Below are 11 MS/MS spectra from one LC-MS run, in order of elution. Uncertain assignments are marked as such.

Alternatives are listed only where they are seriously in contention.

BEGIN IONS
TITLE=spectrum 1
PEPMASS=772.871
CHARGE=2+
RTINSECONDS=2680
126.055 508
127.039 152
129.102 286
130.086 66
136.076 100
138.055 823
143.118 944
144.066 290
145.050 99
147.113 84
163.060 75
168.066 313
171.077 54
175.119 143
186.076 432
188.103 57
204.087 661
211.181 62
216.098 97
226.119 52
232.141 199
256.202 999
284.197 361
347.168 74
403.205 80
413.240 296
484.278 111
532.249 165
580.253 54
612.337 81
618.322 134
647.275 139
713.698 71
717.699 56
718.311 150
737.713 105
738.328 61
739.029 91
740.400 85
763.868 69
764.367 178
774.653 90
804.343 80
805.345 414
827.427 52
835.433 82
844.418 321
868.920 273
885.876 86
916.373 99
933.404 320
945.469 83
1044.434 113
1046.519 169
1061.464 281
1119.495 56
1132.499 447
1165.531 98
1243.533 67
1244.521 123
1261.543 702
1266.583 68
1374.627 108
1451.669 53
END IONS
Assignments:
a1 143.118
y1 175.119
int QS-28 188.103
int QS 216.098
a2 256.202
b2 284.197
y3 403.205
b3 413.240
b4 484.278
y4 532.249
b5 612.337
y5 647.275
y6 718.311
b6 740.400
precursor-18^2+ 763.868
y7 805.345
b7 827.427
y8-17 916.373
y8 933.404
y9-17 1044.434
y9 1061.464
y10 1132.499
y11-18 1243.533
y11-17 1244.521
y11 1261.543
y12 1374.627
Best hit: [Carbamidomethyl]-LLEAQQSADENNR
Posterior probability: 65%
Not ruled out: none

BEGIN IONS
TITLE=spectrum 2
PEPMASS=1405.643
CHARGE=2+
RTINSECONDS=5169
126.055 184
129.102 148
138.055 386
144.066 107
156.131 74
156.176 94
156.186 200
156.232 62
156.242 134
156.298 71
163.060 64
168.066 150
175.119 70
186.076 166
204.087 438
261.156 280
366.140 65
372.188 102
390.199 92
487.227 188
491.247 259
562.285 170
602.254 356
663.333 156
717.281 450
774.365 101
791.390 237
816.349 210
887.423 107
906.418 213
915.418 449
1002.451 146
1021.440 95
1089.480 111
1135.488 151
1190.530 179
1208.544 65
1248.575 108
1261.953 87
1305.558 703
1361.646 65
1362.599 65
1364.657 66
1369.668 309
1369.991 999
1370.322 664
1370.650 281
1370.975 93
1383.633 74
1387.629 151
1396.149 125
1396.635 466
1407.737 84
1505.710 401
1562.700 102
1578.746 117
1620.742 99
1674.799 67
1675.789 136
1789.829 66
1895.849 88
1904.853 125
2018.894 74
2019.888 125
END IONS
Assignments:
y1-18 129.102
y2 261.156
y3-18 372.188
y3 390.199
b4 487.227
y4 491.247
y5 562.285
b5 602.254
y6 663.333
b6 717.281
y7-17 774.365
y7 791.390
b7 816.349
a8 887.423
y8 906.418
b8 915.418
b9 1002.451
y9 1021.440
b10 1089.480
y10 1135.488
b11 1190.530
y11 1248.575
b12 1305.558
y12 1361.646
precursor-18^2+ 1396.635
y14 1505.710
b15 1562.700
y15 1620.742
b16 1675.789
b17 1789.829
y18 1895.849
b18 1904.853
b19 2019.888
Best hit: NRTDDDVVSSTN[Deamidated]GSLLNDDQTATENK
Posterior probability: 99%
Not ruled out: none

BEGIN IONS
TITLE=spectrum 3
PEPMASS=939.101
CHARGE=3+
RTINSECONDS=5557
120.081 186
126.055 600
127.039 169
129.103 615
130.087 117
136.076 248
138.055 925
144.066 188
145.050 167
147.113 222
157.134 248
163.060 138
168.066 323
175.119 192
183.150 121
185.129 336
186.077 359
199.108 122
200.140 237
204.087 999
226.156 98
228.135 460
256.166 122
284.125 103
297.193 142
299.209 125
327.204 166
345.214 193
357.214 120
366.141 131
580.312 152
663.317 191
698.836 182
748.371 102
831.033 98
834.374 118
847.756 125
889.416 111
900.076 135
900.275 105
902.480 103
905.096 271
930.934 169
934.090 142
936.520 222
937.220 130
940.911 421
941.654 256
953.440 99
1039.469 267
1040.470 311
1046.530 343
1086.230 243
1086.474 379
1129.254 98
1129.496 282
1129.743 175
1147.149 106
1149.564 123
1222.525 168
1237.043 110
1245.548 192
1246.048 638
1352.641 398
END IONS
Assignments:
y1 175.119
a3 200.140
b3 228.135
a4 299.209
b4 327.204
y10 1039.469
y10 M+1 1040.470
Best hit: GGLVPN[Deamidated]GDHDLSNNASNISNSSDISSSR
Posterior probability: 25%
Not ruled out: GGLVPNGDHDLSNN[Deamidated]ASNISNSSDISSSR [5%]; GGLVPNGDHDLSN[Deamidated]NASNISNSSDISSSR [5%]; GGLVPNGDHDLSNNASN[Deamidated]ISNSSDISSSR [5%]

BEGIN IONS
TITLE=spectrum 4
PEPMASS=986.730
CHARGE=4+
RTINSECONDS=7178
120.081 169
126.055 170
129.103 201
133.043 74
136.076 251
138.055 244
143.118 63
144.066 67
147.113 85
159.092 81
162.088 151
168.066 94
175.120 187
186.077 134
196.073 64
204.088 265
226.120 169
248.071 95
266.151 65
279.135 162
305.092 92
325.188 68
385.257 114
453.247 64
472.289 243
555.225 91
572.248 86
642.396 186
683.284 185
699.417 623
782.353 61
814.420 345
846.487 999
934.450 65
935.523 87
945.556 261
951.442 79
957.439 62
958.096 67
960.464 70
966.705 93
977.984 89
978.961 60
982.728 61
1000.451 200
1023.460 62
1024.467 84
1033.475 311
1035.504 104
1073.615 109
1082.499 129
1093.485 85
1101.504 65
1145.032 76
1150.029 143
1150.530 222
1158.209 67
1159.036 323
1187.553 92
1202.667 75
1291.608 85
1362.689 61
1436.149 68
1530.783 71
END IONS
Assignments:
immonium F 120.081
immonium C(cam) 133.043
y1 175.120
int PQ 226.120
b2 248.071
int PPA 266.151
int PQV 325.188
y3 385.257
int PQVQ 453.247
y4 472.289
b5-17 555.225
b5 572.248
y6 642.396
b6-17 683.284
y7 699.417
y15^2+ 814.420
y8 846.487
y9 945.556
b16-17^2+ 957.439
b26^3+ 1000.451
b17^2+ 1023.460
b27^3+ 1033.475
y10 1073.615
b28^3+ 1082.499
b19-18^2+ 1093.485
b29^3+ 1101.504
b20-18^2+ 1150.029
b20-17^2+ 1150.530
b31^3+ 1158.209
b20^2+ 1159.036
y11 1202.667
b23^2+ 1291.608
y12 1362.689
b25^2+ 1436.149
y14 1530.783
Best hit: SC[Carbamidomethyl]PQVQAPEH[Carbamidomethyl]SHHQLHDASLPPAC[Carbamidomethyl]EQVFGGISPLR
Posterior probability: 10%
Not ruled out: SC[Carbamidomethyl]PQVQAPEHSH[Carbamidomethyl]HQLHDASLPPAC[Carbamidomethyl]EQVFGGISPLR [10%]; SC[Carbamidomethyl]PQVQAPEHSHH[Carbamidomethyl]QLHDASLPPAC[Carbamidomethyl]EQVFGGISPLR [10%]; SC[Carbamidomethyl]PQVQAPEHSHHQLH[Carbamidomethyl]DASLPPAC[Carbamidomethyl]EQVFGGISPLR [10%]

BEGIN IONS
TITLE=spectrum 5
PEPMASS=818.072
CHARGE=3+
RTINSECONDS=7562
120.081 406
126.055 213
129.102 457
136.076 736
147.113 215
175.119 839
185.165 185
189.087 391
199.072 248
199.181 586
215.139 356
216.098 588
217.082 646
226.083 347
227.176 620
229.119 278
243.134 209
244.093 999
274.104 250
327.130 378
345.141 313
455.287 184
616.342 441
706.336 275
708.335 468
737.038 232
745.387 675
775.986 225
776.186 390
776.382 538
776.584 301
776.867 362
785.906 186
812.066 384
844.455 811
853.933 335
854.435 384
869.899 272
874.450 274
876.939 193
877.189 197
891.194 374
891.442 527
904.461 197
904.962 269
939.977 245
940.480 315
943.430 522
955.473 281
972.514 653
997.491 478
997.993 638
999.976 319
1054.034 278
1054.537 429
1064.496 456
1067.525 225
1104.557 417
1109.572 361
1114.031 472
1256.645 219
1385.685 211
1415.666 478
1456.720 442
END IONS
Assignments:
immonium F 120.081
y1 175.119
int TL 215.139
a2 216.098
b2-18 226.083
int LD 229.119
b2 244.093
b3-18 327.130
b3 345.141
y6 616.342
y7 745.387
precursor-17^3+ 812.066
y8 844.455
y15^2+ 853.933
y15^2+ M+1 854.435
y16^2+ 904.461
y16^2+ M+1 904.962
y17^2+ 939.977
y17^2+ M+1 940.480
y9 972.514
y18^2+ 997.491
y18^2+ M+1 997.993
y19^2+ 1054.034
y19^2+ M+1 1054.537
y20^2+ 1104.557
y10 1109.572
y11 1256.645
y12 1385.685
y13 1456.720
Best hit: NETLDATHLAEFHQVEGVVADR picked at isotope +1
Posterior probability: 99%
Not ruled out: none

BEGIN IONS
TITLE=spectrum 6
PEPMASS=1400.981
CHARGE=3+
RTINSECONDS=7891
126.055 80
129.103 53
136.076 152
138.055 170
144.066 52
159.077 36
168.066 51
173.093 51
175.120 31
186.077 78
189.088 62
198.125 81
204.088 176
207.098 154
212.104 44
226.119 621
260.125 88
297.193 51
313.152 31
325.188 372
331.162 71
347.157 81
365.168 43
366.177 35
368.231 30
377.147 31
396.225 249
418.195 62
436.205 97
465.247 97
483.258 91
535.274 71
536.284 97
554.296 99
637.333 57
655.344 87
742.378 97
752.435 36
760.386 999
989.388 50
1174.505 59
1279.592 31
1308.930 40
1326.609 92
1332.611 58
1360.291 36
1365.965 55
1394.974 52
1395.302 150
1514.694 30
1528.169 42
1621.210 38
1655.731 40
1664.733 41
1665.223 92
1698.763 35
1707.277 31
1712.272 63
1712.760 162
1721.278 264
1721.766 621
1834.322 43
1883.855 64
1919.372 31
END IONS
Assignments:
immonium Y 136.076
int TG 159.077
int AT 173.093
y2-18 189.088
int PQ-28 198.125
y2 207.098
int PQ 226.119
y3-18 260.125
int PQV 325.188
int ASAT 331.162
y4-18 347.157
y4 365.168
b4-18 377.147
int PQVA 396.225
y5-18 418.195
y5 436.205
int PQVAS 483.258
y6 535.274
int PQVASA 554.296
y8-18 742.378
y8 760.386
b9 989.388
b11 1174.505
precursor-18^3+ 1394.974
precursor-17^3+ 1395.302
b27^2+ 1528.169
b29^2+ 1621.210
b30^2+ 1664.733
b30^2+ M+1 1665.223
b16-17 1698.763
b31-17^2+ 1712.760
Best hit: GSYSYTNTDGKPETITYFADETGYH[Carbamidomethyl]AQGESIPQVASATS
Posterior probability: 25%
Not ruled out: none

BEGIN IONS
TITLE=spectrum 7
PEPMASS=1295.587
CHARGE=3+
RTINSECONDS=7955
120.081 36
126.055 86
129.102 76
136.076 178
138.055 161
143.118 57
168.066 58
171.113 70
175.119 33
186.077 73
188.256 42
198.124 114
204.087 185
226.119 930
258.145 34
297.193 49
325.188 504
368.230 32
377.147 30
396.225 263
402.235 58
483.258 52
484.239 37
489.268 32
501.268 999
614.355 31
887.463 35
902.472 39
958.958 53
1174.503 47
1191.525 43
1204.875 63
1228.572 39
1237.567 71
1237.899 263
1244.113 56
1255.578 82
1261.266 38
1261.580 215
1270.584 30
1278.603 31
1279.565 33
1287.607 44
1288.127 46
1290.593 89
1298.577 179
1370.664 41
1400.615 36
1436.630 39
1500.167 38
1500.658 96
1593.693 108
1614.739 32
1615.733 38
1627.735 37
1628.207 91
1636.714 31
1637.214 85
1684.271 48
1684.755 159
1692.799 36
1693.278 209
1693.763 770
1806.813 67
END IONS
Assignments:
immonium F 120.081
immonium Y 136.076
y3-18 258.145
int PQV 325.188
b4-18 377.147
int PQVA 396.225
y5-18 483.258
y5-17 484.239
y5 501.268
y6 614.355
y9 887.463
b11 1174.503
y24-18^2+ 1298.577
b13 1400.615
b15 1614.739
b15 M+1 1615.733
b31-17^2+ 1684.271
Best hit: GSYSYTNTDGKPETITYFADETGYHAQGESIPQVAS
Posterior probability: 60%
Not ruled out: none

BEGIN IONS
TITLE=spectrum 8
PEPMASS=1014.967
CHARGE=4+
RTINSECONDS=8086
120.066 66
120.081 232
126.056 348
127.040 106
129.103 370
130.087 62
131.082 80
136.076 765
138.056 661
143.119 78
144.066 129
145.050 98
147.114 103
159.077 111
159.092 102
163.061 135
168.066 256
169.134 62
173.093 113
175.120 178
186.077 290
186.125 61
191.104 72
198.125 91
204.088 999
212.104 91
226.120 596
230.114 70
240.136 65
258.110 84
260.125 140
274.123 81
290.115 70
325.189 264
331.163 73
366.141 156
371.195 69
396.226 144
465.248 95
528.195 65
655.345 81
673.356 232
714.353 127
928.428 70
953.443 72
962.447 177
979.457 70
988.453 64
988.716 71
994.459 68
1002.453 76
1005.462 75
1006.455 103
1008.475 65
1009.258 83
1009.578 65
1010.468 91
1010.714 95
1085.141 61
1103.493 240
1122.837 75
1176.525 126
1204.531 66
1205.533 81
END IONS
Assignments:
y1 120.066
immonium F 120.081
immonium Y 136.076
y2-18 173.093
y2 191.104
int ASA-18 212.104
int ASA 230.114
y3-18 260.125
b3-18 290.115
int PQV 325.189
y4-18 331.163
int PQVA 396.226
y7-18 655.345
y7 673.356
precursor-18^4+ 1010.468
precursor-17^4+ 1010.714
Best hit: GSYSYTNTDGKPETITYFADETGYHAQGESIPQVASAT
Posterior probability: 60%
Not ruled out: none

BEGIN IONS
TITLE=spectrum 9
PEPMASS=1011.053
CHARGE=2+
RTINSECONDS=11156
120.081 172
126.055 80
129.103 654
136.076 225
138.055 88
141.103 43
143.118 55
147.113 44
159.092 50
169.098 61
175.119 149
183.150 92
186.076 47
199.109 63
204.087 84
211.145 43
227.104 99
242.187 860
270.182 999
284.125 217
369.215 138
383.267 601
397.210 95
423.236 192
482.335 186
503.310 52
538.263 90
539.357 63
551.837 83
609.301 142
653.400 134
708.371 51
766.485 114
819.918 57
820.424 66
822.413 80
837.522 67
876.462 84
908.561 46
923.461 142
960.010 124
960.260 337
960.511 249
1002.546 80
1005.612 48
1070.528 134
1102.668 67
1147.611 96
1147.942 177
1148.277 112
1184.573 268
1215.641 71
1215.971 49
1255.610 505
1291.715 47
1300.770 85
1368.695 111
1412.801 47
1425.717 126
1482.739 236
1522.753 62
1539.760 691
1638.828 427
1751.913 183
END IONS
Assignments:
immonium F 120.081
a1 129.103
y1 175.119
a2 242.187
b2 270.182
b3 383.267
y3 423.236
b4 482.335
y4 538.263
b5 539.357
y5 609.301
b7 653.400
y6 708.371
b8 766.485
y16^2+ 819.918
y16^2+ M+1 820.424
y7 822.413
b9 837.522
y17^2+ 876.462
y8 923.461
y9 1070.528
y10 1184.573
y11 1255.610
y12 1368.695
b14 1412.801
y13 1425.717
y14 1482.739
y15 1539.760
y16 1638.828
y17 1751.913
Best hit: [Carbamidomethyl]-VLIVGGGIANFTNVADTFR
Posterior probability: 65%
Not ruled out: none

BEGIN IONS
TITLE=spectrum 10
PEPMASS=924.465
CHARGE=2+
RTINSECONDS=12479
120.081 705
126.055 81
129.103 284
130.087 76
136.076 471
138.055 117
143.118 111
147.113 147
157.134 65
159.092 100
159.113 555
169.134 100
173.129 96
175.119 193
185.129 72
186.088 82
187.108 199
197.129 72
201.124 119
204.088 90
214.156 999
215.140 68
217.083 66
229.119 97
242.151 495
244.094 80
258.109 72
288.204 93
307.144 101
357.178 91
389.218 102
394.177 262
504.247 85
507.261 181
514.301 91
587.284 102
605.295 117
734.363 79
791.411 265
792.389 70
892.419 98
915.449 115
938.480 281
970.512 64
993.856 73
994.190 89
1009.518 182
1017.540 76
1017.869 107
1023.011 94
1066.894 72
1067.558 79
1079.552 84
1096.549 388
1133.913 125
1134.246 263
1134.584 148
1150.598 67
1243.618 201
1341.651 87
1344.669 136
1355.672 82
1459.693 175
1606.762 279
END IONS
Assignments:
immonium F 120.081
y1-18 129.103
y1-17 130.087
y1 147.113
int LS-28 173.129
int LS 201.124
a2 214.156
int DT 217.083
b2 242.151
y2 307.144
b3 389.218
y3 394.177
b4 504.247
y4 507.261
b5-18 587.284
b5 605.295
y7 791.411
b8-18 892.419
precursor-18^2+ 915.449
y8 938.480
y9 1009.518
y10 1096.549
y11 1243.618
b12 1341.651
y12 1344.669
y13 1459.693
y14 1606.762
Best hit: [Carbamidomethyl]-ALFDTFSAFGNILSC[Carbamidomethyl]K
Posterior probability: 55%
Not ruled out: none

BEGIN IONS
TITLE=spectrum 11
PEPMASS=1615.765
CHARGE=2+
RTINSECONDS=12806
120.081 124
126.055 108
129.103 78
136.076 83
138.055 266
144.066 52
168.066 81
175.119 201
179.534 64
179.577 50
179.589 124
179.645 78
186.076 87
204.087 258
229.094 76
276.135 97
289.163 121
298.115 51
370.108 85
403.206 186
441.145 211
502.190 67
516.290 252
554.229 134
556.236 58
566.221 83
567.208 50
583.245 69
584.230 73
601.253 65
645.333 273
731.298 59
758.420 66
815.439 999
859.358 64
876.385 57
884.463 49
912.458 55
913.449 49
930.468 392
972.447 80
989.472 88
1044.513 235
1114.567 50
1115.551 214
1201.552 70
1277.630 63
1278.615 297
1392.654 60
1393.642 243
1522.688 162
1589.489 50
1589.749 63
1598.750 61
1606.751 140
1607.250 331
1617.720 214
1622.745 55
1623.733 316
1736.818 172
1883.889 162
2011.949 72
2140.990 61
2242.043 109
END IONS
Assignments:
immonium F 120.081
immonium Y 136.076
y1 175.119
int NN 229.094
int FQ 276.135
y2 289.163
y3 403.206
b5 502.190
y4 516.290
b6-18 583.245
b6-17 584.230
b6 601.253
y5 645.333
b7-17 731.298
y6 758.420
y7 815.439
b8-17 859.358
b8 876.385
y8-18 912.458
y8-17 913.449
y8 930.468
b9-17 972.447
b9 989.472
y9 1044.513
y10 1115.551
b11-18 1201.552
y11 1278.615
y12 1393.642
y13 1522.688
precursor-18^2+ 1606.751
precursor-17^2+ 1607.250
y14 1623.733
y15 1736.818
y16 1883.889
y17 2011.949
y18 2140.990
y19 2242.043
Best hit: GENNSVFQLTEQFLTEDYANN[Deamidated]GIELNNR
Posterior probability: 99%
Not ruled out: none

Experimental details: Organism: Bombyx mori. The study characterises the N-glycome and N-glycoproteome of the silkworm Bombyx mori larvae and pupae, including virus-susceptible and virus-resistant strains, and finds glucuronylated and phosphorylcholine-modified glycans. The deposited run is a HILIC-enriched tryptic glycopeptide sample used to identify which proteins carry these glycans. Silkworm proteins, HILIC-enriched and trypsin-digested in solution (or gel bands in-gel digested), run on an Ultimate 3000 nano-HPLC with PepMap precolumn and a Q Exactive HF by LC-MS/MS. Sample conditions: extract: HILIC glycopeptide enrichment, trypsin in-solution digest. Peptides were produced with trypsin as the protease. Setup: Q Exactive HF, HCD.